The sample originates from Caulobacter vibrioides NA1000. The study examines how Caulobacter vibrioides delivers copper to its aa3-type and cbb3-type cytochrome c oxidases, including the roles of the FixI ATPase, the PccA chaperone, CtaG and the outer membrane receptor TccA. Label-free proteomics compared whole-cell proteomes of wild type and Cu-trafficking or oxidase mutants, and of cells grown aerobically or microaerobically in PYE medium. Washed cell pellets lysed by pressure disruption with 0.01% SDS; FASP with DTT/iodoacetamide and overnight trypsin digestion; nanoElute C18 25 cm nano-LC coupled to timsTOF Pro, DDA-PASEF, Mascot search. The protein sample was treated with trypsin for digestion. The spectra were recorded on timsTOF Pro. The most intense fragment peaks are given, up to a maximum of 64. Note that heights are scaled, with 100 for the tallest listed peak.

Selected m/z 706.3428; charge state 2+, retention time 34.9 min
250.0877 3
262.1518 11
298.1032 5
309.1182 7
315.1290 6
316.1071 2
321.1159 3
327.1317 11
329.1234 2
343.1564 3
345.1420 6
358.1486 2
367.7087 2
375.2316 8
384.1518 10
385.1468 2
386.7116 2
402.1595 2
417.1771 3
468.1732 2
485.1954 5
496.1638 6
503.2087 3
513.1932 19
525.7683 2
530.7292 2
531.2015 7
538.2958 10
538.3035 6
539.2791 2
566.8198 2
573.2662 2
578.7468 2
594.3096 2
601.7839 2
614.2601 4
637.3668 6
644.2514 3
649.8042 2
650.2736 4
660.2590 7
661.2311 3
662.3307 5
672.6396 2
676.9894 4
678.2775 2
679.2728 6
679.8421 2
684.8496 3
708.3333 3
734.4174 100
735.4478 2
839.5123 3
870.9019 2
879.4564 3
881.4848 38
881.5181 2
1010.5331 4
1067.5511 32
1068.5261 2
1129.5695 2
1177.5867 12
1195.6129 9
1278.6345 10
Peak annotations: 262.15: y2 +SR | 375.23: y3 +I | 538.30: y4 +Y | 637.37: y5 +V | 734.42: y6 +P | 367.71: y6 2+ | 881.48: y7 +F | 1010.53: y8 +E | 1067.55: y9 +G | 1195.61: y10 +Q | 345.14: b3 +ESQ | 402.16: b4 +G | 531.20: b5 +E | 678.28: b6 +F | 525.77: y9-NH3 2+ | 1177.59: y10-H2O | 327.13: b3-H2O | 384.15: b4-H2O | 513.19: b5-H2O | 660.26: b6-H2O | 503.21: a5 | 650.27: a6 | 315.13: int. QGE
Proposed sequence: ESQGEFPVYISR [secure]
PTMs: none
Elemental formula: C63H94N16O21
Monoisotopic mass: 1410.6779 Da
Matched intensity: 70%
Bond coverage: 9 of 11
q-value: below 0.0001
Source protein: Aspartate-semialdehyde dehydrogenase (asd, A0A0H3C356)
Position in protein: 284-295
Order not shown by the fragments: E1-S2, S11-R12